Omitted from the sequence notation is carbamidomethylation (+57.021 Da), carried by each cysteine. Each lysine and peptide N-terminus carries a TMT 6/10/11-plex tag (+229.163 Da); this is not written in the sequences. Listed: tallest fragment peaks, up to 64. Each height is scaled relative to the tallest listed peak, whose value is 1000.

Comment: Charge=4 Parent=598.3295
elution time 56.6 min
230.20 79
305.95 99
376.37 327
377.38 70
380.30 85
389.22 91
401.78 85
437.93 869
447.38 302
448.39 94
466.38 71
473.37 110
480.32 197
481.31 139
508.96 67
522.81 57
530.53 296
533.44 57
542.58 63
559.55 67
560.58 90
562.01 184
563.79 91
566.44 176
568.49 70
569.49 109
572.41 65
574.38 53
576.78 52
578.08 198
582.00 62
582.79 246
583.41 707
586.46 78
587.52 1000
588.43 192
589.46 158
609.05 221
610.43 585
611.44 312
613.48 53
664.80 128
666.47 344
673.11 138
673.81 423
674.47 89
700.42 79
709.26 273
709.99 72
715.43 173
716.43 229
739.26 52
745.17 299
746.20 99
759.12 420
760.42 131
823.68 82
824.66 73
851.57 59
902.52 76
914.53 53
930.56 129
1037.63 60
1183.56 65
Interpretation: RPFEDGLGDDKDPNK
Confidence: high, 99%
Monoisotopic mass: 2389.2846 Da
Bonds covered: 8 of 14
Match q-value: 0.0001
Precursor neutral mass: 2389.289 Da
Residues whose order the peaks leave open: R1-E4, G6-L7, G8-D9, P13-N14
Fragment annotation: 376.37 (y_1), 377.38 (y_1+i), 380.30 (b_4^2), 437.93 (b_5^2), 473.37 (y_2-17), 522.81 (b_7^2), 530.53 (y_5^2), 542.58 (b_8-18^2), 563.79 (b_11^3), 569.49 (y_3-18), 587.52 (y_3), 588.43 (y_3+i), 609.05 (b_9^2), 613.48 (b_3-17), 666.47 (b_10^2), 673.81 (y_8^2), 759.12 (y_10^2), 902.52 (b_12^2), 914.53 (b_6-17)

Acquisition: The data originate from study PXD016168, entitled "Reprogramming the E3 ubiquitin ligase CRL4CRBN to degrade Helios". The analysed material came from Homo sapiens. Conditions of this sample: run type: fraction series; strain: Jurkat; material: cells; health: T-cell acute lymphoblastic leukemia cell line; time: 4 hours; tmt channels: vehicle (DMSO) x3, ALV1 1 µM, ALV2 1 µM; fraction: 19. enzyme=trypsin. The mass spectrometer used was Orbitrap Fusion Lumos, with CID as the fragmentation method. Fragment tolerance: 0.5 m/z.